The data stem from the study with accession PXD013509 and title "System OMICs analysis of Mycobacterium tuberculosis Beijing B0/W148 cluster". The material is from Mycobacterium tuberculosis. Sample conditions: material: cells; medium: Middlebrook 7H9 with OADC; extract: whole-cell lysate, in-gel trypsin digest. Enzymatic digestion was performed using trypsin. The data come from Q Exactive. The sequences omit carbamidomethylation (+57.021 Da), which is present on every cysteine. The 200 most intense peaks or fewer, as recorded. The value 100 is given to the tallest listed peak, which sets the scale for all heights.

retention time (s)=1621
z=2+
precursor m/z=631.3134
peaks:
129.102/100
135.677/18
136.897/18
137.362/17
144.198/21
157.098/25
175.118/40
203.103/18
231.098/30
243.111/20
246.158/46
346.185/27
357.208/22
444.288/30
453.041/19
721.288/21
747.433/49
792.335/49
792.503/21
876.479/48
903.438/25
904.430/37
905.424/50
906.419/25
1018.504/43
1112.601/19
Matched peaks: y1 +R 175.12 | y2 +A 246.16 | y6 721.29 | y7 +A 792.34 | y8 +L 905.42 | y9 +L 1018.50 | b3 +DKL 357.21 | y8 isotope 906.42
Peptide call: DKLLANMDDAR
Posterior probability: 99%
Monoisotopic mass: 1260.6132 Da
Precursor mass error: -0.8 ppm
From protein: 3-oxoacyl-[acyl-carrier-protein] reductase [NADH] (fabG4, I6Y778)
Observed mass: 1260.612 Da
Order not fixed by the main ion series: D1-K2, N6-D9